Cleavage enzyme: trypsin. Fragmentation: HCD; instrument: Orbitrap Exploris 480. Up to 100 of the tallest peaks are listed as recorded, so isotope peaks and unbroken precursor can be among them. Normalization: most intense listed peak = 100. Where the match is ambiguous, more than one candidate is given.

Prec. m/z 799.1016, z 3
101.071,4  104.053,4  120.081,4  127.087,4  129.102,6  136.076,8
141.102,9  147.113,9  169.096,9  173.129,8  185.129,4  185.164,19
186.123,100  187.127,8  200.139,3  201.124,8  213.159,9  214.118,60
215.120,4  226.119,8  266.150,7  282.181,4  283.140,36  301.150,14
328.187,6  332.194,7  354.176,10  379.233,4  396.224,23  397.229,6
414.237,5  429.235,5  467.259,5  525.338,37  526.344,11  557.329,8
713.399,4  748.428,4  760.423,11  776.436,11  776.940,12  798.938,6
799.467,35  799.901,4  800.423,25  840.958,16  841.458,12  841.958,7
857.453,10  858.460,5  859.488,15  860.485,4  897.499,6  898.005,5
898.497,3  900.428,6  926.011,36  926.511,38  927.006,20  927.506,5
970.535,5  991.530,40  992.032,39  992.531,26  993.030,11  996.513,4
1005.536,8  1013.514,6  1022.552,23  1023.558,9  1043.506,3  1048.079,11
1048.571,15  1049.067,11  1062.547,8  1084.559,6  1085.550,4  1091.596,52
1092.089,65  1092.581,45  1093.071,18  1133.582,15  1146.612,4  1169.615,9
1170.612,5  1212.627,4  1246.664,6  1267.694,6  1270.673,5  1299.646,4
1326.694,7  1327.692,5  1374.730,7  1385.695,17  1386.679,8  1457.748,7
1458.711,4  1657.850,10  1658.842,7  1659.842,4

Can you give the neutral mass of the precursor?
Multiplying (m/z − 1.00728) by 3 gives a neutral mass of 2394.283 Da.

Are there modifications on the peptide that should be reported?
None.

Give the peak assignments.
147.113 is y1 +K; 525.338 is y5; 713.399 is y7 +GM; 857.453 is y9 +GS; 429.235 is y9^2; 970.535 is y10 +L; 776.436 is y16^2; 840.958 is y17^2 +E; 897.499 is y18^2 +I; 926.011 is y19^2 +G; 991.530 is y20^2 +M; 1048.079 is y21^2 +I; 1091.596 is y22^2 +S; 214.118 is b2 +NV; 301.150 is b3 +S; 414.237 is b4 +I; 129.102 is y1-H2O; 283.140 is b3-H2O; 396.224 is b4-H2O; 186.123 is a2; 141.102 is int. PA-CO; 169.096 is int. PA; 173.129 is int. SI-CO; 185.129 is int. AL; 201.124 is int. SI; 266.150 is int. PPA; 282.181 is int. PAL; 379.233 is int. PPAL; 104.053 is immonium M; 187.127 is a2 isotope; 215.120 is b2 isotope; 397.229 is b4-H2O isotope; 526.344 is y5 isotope; 776.940 is y16^2 isotope; 841.458 is y17^2 isotope; 841.958 is y17^2 2nd isotope; 858.460 is y9 isotope; 898.005 is y18^2 isotope; 926.511 is y19^2 isotope; 927.006 is y19^2 2nd isotope; 927.506 is y19^2 3rd isotope; 992.032 is y20^2 isotope; 992.531 is y20^2 2nd isotope; 993.030 is y20^2 3rd isotope; 1048.571 is y21^2 isotope; 1049.067 is y21^2 2nd isotope; 1092.089 is y22^2 isotope; 1092.581 is y22^2 2nd isotope

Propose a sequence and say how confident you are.
NVSIMGIEGARPSILGSGMPPALK
Conf.: 0.99

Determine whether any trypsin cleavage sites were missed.
No.

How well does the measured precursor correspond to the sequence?
Computed m/z 799.0994, giving +2.8 ppm error.